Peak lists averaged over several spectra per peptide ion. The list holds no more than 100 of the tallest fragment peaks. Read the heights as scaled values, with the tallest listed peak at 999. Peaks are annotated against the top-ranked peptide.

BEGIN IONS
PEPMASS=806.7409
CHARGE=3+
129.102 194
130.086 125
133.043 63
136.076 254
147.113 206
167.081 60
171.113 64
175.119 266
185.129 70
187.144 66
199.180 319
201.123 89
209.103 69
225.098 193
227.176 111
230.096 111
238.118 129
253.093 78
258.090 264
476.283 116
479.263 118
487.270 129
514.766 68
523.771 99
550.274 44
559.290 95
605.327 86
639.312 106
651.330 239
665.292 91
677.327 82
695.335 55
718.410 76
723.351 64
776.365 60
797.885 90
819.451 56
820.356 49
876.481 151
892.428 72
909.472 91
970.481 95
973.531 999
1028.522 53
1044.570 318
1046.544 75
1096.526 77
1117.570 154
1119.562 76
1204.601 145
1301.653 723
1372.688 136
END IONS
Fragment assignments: 175.119 is y1 +R, 476.283 is y4 +TLS, 605.327 is y5 +E, 718.410 is y6 +L, 819.451 is y7 +T, 876.481 is y8 +G, 973.531 is y9 +P, 487.270 is y9++, 1044.570 is y10 +A, 1204.601 is y11 +C[Carbamidomethyl], 1301.653 is y12 +P, 651.330 is y12++, 1372.688 is y13 +A, 970.481 is y18++, 1096.526 is y20++ +N[Deamidated]H, 227.176 is b2 +LL, 479.263 is b4 +N[Deamidated]H, 695.335 is b6 +SE, 909.472 is b8 +LT, 523.771 is b9++ +H, 1117.570 is b10 +A, 559.290 is b10++, 723.351 is b13++ +PC[Carbamidomethyl]A, 677.327 is b6-H2O, 1028.522 is b9-H2O, 514.766 is b9-H2O++, 199.180 is a2, 201.123 is internal LS, 209.103 is internal HA, 225.098 is internal HS, 230.096 is internal PC[Carbamidomethyl]-CO, 253.093 is internal N[Deamidated]H, 258.090 is internal PC[Carbamidomethyl], 133.043 is Imm-C(cam)
Peptide matches:
1) LLN[Deamidated]HSELTHAPC[Carbamidomethyl]APGTLETLSR 99%
Molecular formula: C103H168N30O35S | Share of listed intensity explained: 76% | Bond coverage: 15 of 21 | Protein: Serine/threonine kinase YeaG (yeaG, P0ACY3) | Organism: Escherichia coli | Order not shown by the fragments: N3-H4, S5-E6, L7-T8, T19-S21

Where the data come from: Source organism: Escherichia coli. Fragmentation was done with HCD.